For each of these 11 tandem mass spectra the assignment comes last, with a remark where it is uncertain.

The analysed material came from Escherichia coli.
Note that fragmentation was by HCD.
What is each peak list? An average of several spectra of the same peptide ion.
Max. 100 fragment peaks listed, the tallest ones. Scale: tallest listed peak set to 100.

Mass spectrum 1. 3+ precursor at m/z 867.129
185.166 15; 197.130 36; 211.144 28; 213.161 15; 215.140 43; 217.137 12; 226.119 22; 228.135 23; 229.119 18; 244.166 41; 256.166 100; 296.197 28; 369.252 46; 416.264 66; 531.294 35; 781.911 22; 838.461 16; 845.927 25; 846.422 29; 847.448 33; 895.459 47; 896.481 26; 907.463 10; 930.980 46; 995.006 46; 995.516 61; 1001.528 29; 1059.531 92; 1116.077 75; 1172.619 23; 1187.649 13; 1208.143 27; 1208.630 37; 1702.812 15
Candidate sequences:
1) ALALLEQAVEIEQLFREDN[Deamidated]GAIR (confidence 90%)
Modifications: deamidation on N19; Theoretical neutral mass: 2598.3653 Da; Species: Escherichia coli
Matched peaks:
- 256.166: b3
- 1059.531: y18^2
- 1116.077: y19^2
- 416.264: y4
- 995.516: y17^2 M+1
- 895.459: y15^2
- 930.980: y16^2
- 369.252: b4
- 995.006: y17^2
- 1208.630: y21^2 M+1
- 531.294: y5
- 846.422: y14^2 M+1
- 1208.143: y21^2
- 845.927: y14^2
- 1172.619: y20^2
- 229.119: internal VE

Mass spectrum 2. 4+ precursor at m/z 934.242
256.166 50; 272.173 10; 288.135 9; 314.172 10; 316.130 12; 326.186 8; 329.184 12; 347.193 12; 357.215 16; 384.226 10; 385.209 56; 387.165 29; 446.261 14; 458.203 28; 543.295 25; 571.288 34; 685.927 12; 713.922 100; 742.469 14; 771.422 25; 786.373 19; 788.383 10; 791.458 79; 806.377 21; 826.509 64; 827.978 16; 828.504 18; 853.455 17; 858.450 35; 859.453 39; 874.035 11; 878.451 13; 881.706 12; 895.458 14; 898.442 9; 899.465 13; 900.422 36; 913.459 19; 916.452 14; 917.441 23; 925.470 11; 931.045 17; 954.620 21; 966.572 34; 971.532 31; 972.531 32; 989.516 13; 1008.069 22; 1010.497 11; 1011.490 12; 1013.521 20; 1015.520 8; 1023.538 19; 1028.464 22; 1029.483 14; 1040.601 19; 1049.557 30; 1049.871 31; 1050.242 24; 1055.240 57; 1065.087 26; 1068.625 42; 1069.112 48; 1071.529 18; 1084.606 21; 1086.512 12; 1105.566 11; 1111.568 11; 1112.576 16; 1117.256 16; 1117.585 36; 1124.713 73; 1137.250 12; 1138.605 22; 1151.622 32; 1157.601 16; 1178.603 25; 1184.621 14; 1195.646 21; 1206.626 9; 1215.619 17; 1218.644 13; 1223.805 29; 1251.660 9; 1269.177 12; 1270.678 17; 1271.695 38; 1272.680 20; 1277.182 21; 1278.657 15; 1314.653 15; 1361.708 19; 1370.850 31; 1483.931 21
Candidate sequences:
1) AIAEWPTGKDETGNQGFADYVLFVGLKPIAVVEAK (confidence 90%)
Modifications: none; Theoretical neutral mass: 3732.9403 Da; Species: Escherichia coli
Matched peaks:
- 1124.713: y11
- 826.509: y8
- 1055.240: y30^3
- 385.209: b4
- 256.166: b3
- 1069.112: y20^2 M+1
- 1068.625: y20^2
- 1117.585: y31^3 M+1
- 571.288: b5
- 966.572: y18^2
- 1370.850: y13
- 387.165: internal AEW
- 543.295: a5
- 1483.931: y14
- 954.620: y9
- 931.045: y17^2
- 357.215: a4
- 1117.256: y31^3
- 742.469: y14^2
- 446.261: y4
- 685.927: y13^2
- 329.184: y3-18
- 347.193: y3
- 314.172: internal IAE
- 384.226: internal PTGK

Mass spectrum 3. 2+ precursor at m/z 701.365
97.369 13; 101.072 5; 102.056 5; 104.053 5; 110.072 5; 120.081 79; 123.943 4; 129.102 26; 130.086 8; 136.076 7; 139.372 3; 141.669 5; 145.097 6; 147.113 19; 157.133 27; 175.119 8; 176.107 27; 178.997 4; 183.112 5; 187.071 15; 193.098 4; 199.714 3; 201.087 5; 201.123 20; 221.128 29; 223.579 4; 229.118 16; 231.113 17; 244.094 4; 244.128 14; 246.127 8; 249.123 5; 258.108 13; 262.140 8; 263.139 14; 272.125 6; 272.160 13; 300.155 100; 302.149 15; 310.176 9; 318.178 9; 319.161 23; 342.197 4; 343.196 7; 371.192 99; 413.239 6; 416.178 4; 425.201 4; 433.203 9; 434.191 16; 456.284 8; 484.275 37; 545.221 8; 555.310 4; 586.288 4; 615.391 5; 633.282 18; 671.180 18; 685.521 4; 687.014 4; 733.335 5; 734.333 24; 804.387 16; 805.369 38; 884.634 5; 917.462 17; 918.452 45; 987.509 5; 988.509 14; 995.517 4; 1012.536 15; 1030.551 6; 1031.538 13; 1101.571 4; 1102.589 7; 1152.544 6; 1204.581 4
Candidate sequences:
1) ADIAIIATAQN[Deamidated]GN[Deamidated]K (confidence 99%)
Modifications: deamidation on N11 and deamidation on N13; Theoretical neutral mass: 1400.7147 Da; Species: Escherichia coli
Matched peaks:
- 300.155: b3
- 371.192: b4
- 918.452: y9
- 805.369: y8
- 484.275: b5
- 129.102: y1-18
- 734.333: y7
- 319.161: y3
- 201.123: internal DI-28
- 147.113: y1
- 633.282: y6
- 229.118: internal DI
- 434.191: y4
- 187.071: b2
- 244.128: y2-18
- 1031.538: y10
- 272.160: a3
- 456.284: a5
- 130.086: y1-17
- 262.140: y2
- 545.221: y5-17
- 343.196: a4
- 413.239: internal DIAI
- 101.072: immonium Q
- 416.178: y4-18
- 244.094: internal QN[Deamidated]

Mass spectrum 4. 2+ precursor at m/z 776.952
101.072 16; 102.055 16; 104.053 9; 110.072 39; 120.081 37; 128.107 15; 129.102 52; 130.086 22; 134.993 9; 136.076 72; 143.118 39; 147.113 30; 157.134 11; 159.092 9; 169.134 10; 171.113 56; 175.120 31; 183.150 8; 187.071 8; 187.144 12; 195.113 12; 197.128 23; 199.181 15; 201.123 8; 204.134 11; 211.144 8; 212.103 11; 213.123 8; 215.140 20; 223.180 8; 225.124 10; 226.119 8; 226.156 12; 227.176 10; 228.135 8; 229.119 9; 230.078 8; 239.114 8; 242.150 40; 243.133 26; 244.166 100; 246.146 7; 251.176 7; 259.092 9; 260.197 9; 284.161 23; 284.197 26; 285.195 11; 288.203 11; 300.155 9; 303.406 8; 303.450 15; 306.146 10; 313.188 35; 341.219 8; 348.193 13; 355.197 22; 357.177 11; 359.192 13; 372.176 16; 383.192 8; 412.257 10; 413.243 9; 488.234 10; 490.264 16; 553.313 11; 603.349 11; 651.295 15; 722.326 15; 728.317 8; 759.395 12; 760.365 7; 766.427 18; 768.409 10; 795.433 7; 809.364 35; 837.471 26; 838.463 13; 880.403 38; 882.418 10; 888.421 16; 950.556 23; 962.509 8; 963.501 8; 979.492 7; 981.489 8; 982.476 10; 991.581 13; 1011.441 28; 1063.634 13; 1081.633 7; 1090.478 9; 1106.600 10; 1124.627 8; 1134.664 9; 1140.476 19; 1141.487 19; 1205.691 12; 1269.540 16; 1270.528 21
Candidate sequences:
1) ALYAAILANVHLQR (confidence 99%)
Modifications: none; Theoretical neutral mass: 1551.8885 Da
Matched peaks:
- 136.076: immonium Y
- 110.072: immonium H
- 175.120: y1
- 837.471: y7
- 950.556: y8
- 766.427: y6
- 490.264: b5
- 101.072: immonium Q
- 1063.634: y9
- 838.463: y7 M+1
- 348.193: b3
- 1205.691: y11
- 603.349: b6
- 157.134: a2
- 553.313: y4
- 1134.664: y10

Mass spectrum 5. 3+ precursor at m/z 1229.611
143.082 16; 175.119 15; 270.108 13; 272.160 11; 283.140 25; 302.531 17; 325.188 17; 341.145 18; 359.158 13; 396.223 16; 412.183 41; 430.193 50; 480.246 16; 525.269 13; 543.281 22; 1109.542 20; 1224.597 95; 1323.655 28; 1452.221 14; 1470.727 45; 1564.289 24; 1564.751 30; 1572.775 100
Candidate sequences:
1) AAESALPGSPTHISTDHLGQFVFVGSYNAGNVSVTR (confidence 90%)
Modifications: none; Theoretical neutral mass: 3685.8125 Da
Matched peaks:
- 1572.775: y30^2
- 1224.597: y12
- 430.193: b5
- 1470.727: y14
- 412.183: b5-18
- 1323.655: y13
- 543.281: b6
- 341.145: b4-18
- 143.082: b2
- 175.119: y1
- 1452.221: y27^2
- 359.158: b4
- 525.269: b6-18
- 272.160: internal SAL

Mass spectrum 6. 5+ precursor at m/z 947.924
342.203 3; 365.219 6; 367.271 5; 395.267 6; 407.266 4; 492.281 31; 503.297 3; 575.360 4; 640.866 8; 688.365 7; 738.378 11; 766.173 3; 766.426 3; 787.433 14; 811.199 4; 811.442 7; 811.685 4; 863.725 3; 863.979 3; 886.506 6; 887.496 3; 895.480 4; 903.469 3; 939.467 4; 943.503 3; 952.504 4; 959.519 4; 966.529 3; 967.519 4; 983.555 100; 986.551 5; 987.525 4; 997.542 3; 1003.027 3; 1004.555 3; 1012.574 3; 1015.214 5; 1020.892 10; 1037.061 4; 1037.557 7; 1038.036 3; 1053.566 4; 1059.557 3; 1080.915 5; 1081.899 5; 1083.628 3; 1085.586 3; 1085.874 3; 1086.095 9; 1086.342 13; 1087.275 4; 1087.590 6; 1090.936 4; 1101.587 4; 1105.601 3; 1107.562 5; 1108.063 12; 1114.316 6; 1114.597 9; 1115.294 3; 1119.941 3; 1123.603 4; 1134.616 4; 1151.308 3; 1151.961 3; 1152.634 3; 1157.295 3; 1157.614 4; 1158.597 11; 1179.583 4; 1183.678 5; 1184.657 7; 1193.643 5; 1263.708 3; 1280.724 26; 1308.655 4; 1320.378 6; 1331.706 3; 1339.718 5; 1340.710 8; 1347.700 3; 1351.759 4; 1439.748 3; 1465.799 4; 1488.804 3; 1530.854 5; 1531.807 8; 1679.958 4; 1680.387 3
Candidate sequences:
1) ALPLPVSVPSHC[Carbamidomethyl]ALMKPAADKLAVELAKITFN[Deamidated]APTVPVVNNVDVK (confidence 90%)
Modifications: carbamidomethylation on C12 and deamidation on N32; Theoretical neutral mass: 4734.5856 Da; Species: Escherichia coli
Matched peaks:
- 983.555: y9
- 492.281: y9^2
- 1280.724: y12
- 787.433: y7
- 640.866: y12^2
- 688.365: y6
- 1184.657: b23^2
- 395.267: b4
- 1320.378: y37^3
- 886.506: y8
- 1183.678: y11
- 367.271: a4
- 1351.759: y13
- 407.266: internal PLPV
- 1152.634: b33^3
- 342.203: internal VEL
- 966.529: y9-17
- 887.496: y8 M+1
- 1263.708: y12-17
- 766.426: b22^3

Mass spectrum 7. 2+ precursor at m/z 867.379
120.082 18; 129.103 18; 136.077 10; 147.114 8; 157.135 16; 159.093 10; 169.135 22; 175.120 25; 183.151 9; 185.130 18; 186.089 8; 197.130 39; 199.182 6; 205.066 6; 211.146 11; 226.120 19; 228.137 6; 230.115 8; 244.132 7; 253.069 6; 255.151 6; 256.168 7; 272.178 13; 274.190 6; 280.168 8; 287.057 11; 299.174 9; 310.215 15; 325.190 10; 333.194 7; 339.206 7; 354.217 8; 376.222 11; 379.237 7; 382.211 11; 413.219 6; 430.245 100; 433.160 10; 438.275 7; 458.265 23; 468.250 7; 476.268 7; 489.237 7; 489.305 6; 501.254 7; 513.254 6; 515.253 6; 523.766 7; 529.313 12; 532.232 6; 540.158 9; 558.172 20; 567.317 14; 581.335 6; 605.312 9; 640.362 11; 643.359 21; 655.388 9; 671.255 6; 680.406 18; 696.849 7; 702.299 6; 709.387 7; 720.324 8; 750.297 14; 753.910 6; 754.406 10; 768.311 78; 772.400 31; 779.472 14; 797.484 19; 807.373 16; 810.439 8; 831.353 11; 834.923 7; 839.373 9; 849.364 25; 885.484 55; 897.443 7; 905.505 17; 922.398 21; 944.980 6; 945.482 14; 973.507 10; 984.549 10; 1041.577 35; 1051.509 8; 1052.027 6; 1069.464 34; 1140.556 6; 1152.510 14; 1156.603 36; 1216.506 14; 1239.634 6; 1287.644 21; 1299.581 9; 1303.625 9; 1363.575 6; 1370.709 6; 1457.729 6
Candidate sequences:
1) ALAN[Deamidated]FM[Oxidation]FDSDEAMVR (confidence 99%)
Modifications: deamidation on N4 and oxidation on M6; Theoretical neutral mass: 1732.7437 Da; Species: Escherichia coli
Matched peaks:
- 1069.464: y9
- 175.120: y1
- 458.265: y4-18
- 922.398: y8
- 185.130: b2
- 120.082: immonium F
- 807.373: y7
- 157.135: a2
- 1152.510: y10-64
- 1216.506: y10
- 1299.581: y11-64
- 605.312: y5
- 476.268: y4
- 256.168: b3
- 274.190: y2
- 1363.575: y11

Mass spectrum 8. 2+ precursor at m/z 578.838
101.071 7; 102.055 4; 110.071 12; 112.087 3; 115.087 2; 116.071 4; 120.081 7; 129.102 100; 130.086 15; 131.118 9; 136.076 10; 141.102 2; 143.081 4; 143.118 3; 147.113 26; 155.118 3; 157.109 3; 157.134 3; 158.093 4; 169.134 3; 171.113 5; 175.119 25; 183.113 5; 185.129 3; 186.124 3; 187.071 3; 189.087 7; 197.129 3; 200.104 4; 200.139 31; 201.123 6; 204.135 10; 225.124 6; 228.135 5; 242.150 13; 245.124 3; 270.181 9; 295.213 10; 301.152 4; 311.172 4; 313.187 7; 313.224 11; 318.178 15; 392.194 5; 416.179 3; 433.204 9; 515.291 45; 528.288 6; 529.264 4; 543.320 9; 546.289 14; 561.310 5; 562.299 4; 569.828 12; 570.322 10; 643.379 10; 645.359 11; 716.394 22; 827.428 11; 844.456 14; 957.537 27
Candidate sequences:
1) AKLQAVLDNGK (confidence 99%)
Modifications: none; Theoretical neutral mass: 1155.6612 Da; Species: Escherichia coli
Matched peaks:
- 129.102: y1-18
- 200.139: b2
- 957.537: y9
- 147.113: y1
- 716.394: y7
- 130.086: y1-17
- 318.178: y3
- 546.289: y5
- 844.456: y8
- 242.150: internal LQ
- 569.828: prec-18^2
- 313.224: b3
- 827.428: y8-17
- 645.359: y6
- 570.322: prec-17^2
- 204.135: y2
- 295.213: b3-18
- 433.204: y4
- 543.320: y10^2
- 101.071: immonium Q
- 313.187: internal LQA
- 183.113: b2-17
- 171.113: internal AV
- 529.264: y5-17
- 200.104: internal QA
- 301.152: y3-17
- 186.124: y2-18
- 416.179: y4-17
- 143.118: internal AV-28

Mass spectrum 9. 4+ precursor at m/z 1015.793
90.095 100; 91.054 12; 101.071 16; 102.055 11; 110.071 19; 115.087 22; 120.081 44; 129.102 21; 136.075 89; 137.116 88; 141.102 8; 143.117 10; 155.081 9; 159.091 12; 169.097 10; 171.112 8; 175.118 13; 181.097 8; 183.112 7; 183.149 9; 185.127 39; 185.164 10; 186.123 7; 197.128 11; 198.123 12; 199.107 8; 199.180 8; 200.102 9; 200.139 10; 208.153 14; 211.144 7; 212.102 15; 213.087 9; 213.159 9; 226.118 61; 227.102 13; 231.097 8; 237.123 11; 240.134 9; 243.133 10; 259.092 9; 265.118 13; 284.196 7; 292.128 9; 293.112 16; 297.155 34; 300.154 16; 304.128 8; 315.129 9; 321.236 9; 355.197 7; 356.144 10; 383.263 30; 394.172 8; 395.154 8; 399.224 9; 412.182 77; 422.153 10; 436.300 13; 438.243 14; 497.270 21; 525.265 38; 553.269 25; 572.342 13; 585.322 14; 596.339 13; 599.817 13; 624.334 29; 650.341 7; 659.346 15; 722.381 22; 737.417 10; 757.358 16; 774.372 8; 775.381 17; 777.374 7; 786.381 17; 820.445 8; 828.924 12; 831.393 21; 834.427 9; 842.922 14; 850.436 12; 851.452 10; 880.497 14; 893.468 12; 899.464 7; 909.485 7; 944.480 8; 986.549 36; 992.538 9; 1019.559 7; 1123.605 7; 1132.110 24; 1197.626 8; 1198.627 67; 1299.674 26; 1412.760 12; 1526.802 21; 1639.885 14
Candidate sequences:
1) AIDVLDTACARVAINLSSPPKQISALTTLSHQQEAEIR (confidence 60%)
Matched peaks:
- 185.127: b2
- 1299.674: b13
- 1526.802: b15
- 110.071: immonium H
- 101.071: immonium Q
- 300.154: b3
- 1639.885: b16
- 175.118: y1
- 1412.760: b14
- 102.055: immonium E
- 399.224: b4
- 820.445: b16^2
- 650.341: b13^2
- 1123.605: b22-18^2

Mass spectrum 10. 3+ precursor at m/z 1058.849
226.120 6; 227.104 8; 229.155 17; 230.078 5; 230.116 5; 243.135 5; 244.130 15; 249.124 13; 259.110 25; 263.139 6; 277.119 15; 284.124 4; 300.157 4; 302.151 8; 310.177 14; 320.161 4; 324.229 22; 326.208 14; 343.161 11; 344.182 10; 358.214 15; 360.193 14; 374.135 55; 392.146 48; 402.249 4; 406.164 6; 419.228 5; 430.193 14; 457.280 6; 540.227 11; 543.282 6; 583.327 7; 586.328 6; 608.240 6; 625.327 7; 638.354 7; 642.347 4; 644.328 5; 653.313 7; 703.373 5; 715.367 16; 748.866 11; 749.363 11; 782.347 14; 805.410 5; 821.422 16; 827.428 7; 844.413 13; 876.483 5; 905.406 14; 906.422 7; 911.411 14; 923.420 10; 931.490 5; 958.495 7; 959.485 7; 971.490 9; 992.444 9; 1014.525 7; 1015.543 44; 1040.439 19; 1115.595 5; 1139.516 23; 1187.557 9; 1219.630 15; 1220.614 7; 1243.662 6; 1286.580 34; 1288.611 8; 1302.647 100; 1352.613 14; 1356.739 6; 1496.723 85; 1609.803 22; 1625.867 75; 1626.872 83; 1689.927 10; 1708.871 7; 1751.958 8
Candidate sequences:
1) AMFEETTLSLN[Deamidated]DLVLPIFVEEEIDDYK (confidence 99%)
Modifications: deamidation on N11; Theoretical neutral mass: 3173.5254 Da; Species: Escherichia coli
Matched peaks:
- 1496.723: y12
- 1286.580: y10
- 1139.516: y9
- 1609.803: y13
- 324.229: internal LPI
- 1040.439: y8
- 715.367: internal PIFVEE
- 358.214: internal PIF
- 911.411: y7
- 905.406: b8-18
- 310.177: y2
- 782.347: y6
- 749.363: y12^2 M+1
- 748.866: y12^2
- 540.227: y4
- 923.420: b8
- 992.444: b9-18
- 653.313: y5
- 906.422: b8-18 M+1
- 1708.871: y14
- 406.164: internal FEE
- 586.328: internal PIFVE
- 457.280: internal PIFV
- 608.240: b5
- 805.410: y13^2

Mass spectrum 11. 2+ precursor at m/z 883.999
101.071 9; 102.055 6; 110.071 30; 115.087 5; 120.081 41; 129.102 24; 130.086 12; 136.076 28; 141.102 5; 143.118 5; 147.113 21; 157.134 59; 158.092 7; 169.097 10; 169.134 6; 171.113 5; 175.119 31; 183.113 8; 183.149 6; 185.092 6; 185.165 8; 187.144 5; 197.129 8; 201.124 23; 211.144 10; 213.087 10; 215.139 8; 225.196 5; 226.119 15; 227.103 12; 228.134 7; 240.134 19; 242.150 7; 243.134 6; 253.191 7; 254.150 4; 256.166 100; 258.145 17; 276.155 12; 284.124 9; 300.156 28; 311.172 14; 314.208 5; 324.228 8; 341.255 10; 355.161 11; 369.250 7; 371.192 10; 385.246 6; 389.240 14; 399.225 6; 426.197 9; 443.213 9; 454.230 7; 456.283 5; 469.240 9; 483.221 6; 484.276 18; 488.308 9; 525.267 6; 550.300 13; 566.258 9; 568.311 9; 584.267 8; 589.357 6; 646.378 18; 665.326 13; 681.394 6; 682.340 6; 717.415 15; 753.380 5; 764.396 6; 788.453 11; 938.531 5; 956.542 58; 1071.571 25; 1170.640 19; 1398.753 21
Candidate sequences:
1) ALAIN[Deamidated]LVDPAAAGTVIEK (confidence 99%)
Modifications: deamidation on N5; Theoretical neutral mass: 1765.9826 Da; Species: Escherichia coli
Matched peaks:
- 256.166: b3
- 157.134: a2
- 956.542: y10
- 300.156: internal AIN[Deamidated]
- 1071.571: y11
- 129.102: y1-18
- 201.124: internal TV
- 147.113: y1
- 1398.753: y14
- 1170.640: y12
- 240.134: internal PAA
- 646.378: y6
- 484.276: b5
- 258.145: y2-18
- 717.415: y7
- 311.172: internal PAAA
- 389.240: y3
- 276.155: y2
- 130.086: y1-17
- 355.161: internal DPAA
- 788.453: y8
- 169.097: internal PA
- 341.255: a4
- 213.087: internal DP
- 469.240: internal PAAAGT
- 488.308: y4
- 284.124: internal DPA
- 443.213: internal N[Deamidated]LVD
- 183.113: internal TV-18
- 215.139: internal IE-28
- 369.250: b4
- 243.134: internal IE
- 589.357: y5
- 185.092: internal DP-28
- 102.055: immonium E
- 141.102: internal PA-28
- 938.531: y10-18
- 314.208: internal TVI
- 456.283: a5